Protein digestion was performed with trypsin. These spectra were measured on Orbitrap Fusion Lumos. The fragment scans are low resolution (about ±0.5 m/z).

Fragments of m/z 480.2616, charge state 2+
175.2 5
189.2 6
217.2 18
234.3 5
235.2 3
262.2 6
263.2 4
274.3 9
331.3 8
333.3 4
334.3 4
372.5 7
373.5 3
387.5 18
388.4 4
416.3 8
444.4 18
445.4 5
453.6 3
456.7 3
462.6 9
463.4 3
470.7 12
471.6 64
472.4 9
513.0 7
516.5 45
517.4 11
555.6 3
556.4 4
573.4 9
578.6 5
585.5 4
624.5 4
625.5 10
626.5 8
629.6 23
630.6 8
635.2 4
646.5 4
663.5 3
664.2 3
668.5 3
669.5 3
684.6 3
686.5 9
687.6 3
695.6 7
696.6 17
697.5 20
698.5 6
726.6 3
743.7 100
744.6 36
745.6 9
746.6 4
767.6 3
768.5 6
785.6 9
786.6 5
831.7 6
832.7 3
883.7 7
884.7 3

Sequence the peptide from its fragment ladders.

A neutral mass of 958.509 Da follows from the precursor at m/z 480.2616 with charge 2+.

y series (read from the C-terminus; start 19.018, water plus a proton):
y1 175.2: +156.2 = R
y2 274.3: +99.1 = V
y3 387.5: +113.2 = L/I
y4 516.5: +129.0 = E
y5 629.6: +113.1 = L/I
y6 743.7: +114.1 = N
The whole peptide (MH+) lies 215.8 above the last y ion, matching tentatively C + L/I, or D + T, or E + S, order unknown

b series (read from the N-terminus; start 1.007, a proton):
b2 217.2: +216.2 = tentatively C + L/I, or D + T, or E + S, order unknown
b3 331.3: +114.1 = N
b4 444.4: +113.1 = L/I
b5 573.4: +129.0 = E
b6 686.5: +113.1 = L/I
b7 785.6: +99.1 = V
Gap between the last b ion and the whole peptide (MH+, less water): 155.9 = R

Together the steps give <gap 216.2>NLELVR, with each open stretch written as its mass. L = Leu or Ile.

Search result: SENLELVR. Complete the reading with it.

216.2: SE, 216.075 by calculation
Peptide mass: 958.508 Da (calculated).

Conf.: almost certain
Fragment ions:
175.2  y1 +R
274.3  y2 +V
387.5  y3 +L
516.5  y4 +E
629.6  y5 +L
743.7  y6 +N
217.2  b2 +SE
331.3  b3 +N
444.4  b4 +L
573.4  b5 +E
686.5  b6 +L
785.6  b7 +V
726.6  y6-NH3
556.4  b5-NH3
668.5  b6-H2O
669.5  b6-NH3
767.6  b7-H2O
768.5  b7-NH3
189.2  a2
416.3  a4
471.6  precursor-H2O++
388.4  y3 isotope
445.4  b4 isotope
517.4  y4 isotope
630.6  y5 isotope
687.6  b6 isotope
744.6  y6 isotope
786.6  b7 isotope